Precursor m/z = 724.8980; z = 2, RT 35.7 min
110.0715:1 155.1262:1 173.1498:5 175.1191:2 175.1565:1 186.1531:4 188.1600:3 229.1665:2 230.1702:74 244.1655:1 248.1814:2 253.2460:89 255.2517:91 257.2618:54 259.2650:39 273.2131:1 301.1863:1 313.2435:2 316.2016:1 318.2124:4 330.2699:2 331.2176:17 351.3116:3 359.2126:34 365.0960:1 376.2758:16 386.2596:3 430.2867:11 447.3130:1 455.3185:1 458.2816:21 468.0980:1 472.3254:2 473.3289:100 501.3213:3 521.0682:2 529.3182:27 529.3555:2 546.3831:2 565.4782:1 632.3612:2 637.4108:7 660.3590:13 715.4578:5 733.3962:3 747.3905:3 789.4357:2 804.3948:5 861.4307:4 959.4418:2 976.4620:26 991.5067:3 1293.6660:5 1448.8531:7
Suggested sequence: [+229.1629]-EVAMSNDPK[+229.1629] (confident, 99%)
PTMs: a TMT 6/10/11-plex tag on the N-terminus and a TMT 6/10/11-plex tag on K9
Monoisotopic mass: 1447.7747 Da
Precursor mass error: +4.7 ppm
Bond coverage: 8 of 8
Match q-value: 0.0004
Species: Pisum sativum
Measured neutral mass: 1447.781 Da
Annotation: 376.2758 is y1; 473.3289 is y2; 789.4357 is y5; 991.5067 is y7; 359.2126 is b1; 458.2816 is b2; 529.3182 is b3; 660.3590 is b4; 747.3905 is b5; 861.4307 is b6; 976.4620 is b7; 455.3185 is y2-H2O; 959.4418 is b7-NH3; 331.2176 is a1; 430.2867 is a2; 501.3213 is a3; 632.3612 is a4; 230.1702 is whole tag

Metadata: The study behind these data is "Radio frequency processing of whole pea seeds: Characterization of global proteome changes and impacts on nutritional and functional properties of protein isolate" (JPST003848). Species of origin: Lathyrus oleraceus subsp. oleraceus. Peptides were produced with trypsin as the protease. For these measurements the instrument was Q Exactive.